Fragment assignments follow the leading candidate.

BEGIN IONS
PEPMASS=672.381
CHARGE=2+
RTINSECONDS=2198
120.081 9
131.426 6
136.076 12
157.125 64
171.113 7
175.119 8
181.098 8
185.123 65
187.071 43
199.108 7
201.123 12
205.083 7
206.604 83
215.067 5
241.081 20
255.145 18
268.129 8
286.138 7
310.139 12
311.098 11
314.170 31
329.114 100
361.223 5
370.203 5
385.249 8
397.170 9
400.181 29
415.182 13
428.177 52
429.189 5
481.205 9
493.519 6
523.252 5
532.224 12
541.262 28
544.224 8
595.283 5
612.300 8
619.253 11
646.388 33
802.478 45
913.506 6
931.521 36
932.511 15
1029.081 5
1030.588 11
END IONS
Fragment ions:
| m/z | ion |
|---|---|
| 175.119 | y1 |
| 314.170 | b3 |
| 361.223 | y3 |
| 646.388 | y6 |
| 802.478 | y8 |
| 913.506 | y9-H2O |
| 931.521 | y9 |
| 1030.588 | y10 |
First choice: ALEVEGVSVVVSR
Probability correct: 99%
Mods: none | From protein: Indolepyruvate oxidoreductase subunit IorA (iorA, A0A5C0XP98) | Organism: Pyrococcus furiosus

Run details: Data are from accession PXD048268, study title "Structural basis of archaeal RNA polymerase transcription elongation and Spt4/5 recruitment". The sample was prepared from Pyrococcus furiosus. Structure-function study of archaeal RNA polymerase and Spt4/5 in Pyrococcus furiosus. Affinity purification-mass spectrometry compared His-tagged RNA polymerase (rpoD-tagged strain) pulldowns with a His-tag-only control strain to identify interacting proteins, four replicates each. The sample: strain: HisOnly; material: His-tag affinity eluate from cell lysate; genotype: plasmid expressing 6xHis-tag only; treatment: pulldown bait: His-tag only (control); time: 12 hours growth; medium: half-strength SME with yeast extract, peptone, pyruvate; setting: 95 °C, anaerobic. Digested with trypsin. The instrument in this experiment was Q Exactive HF.